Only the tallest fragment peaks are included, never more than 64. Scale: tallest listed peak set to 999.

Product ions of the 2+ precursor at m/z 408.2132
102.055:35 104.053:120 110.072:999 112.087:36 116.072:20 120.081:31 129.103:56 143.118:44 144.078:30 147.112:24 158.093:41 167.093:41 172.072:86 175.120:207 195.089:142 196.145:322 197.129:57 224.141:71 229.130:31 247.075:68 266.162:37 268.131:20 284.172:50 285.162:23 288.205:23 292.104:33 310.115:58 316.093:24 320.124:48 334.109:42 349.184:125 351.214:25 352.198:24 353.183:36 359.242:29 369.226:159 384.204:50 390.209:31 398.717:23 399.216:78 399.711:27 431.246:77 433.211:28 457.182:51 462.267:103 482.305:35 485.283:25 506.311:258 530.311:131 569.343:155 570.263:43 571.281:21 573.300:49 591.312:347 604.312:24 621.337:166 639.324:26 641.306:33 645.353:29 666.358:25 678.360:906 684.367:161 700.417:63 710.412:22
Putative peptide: HGDFLAR
Certainty: 0.99
PTMs: none | Theoretical neutral mass: 814.4086 Da | Error: +4.0 ppm | Share of listed intensity explained: 52% | Cleavages seen: 6 of 6 | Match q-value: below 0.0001 | Source protein: TPR/GGDEF domain protein (DVU_2763, Q727U1) | Location: 518-524 | Species: Nitratidesulfovibrio vulgaris
Fragment ions: 110.072 is immonium H; 112.087 is immonium R-NH3; 120.081 is immonium F; 158.093 is y1-NH3; 167.093 is a2; 175.120 is y1; 195.089 is b2; 229.130 is y2-NH3; 292.104 is b3-H2O; 310.115 is b3; 320.124 is internal-GDF; 359.242 is y3; 433.211 is internal-GDFL; 457.182 is b4; 506.311 is y4; 570.263 is b5; 604.312 is y5-NH3; 621.337 is y5; 641.306 is b6; 678.360 is y6
Apparently also in the isolation window: MDSLPPR/2 at m/z 408.21, with 247.075 is b2; 334.109 is b3; 369.226 is y3; 569.343 is y5; 684.367 is y6

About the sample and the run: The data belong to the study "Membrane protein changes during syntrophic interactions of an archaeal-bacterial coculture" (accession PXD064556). Species listed for the study: Nitratidesulfovibrio vulgaris str. Hildenborough and Methanococcus maripaludis S2. Experimental condition: material: whole cells; medium: CCMA medium, anaerobic, 37 °C; time: stationary phase. The peptides result from digestion with trypsin. The instrument was Orbitrap Exploris 480, and the fragmentation method was HCD.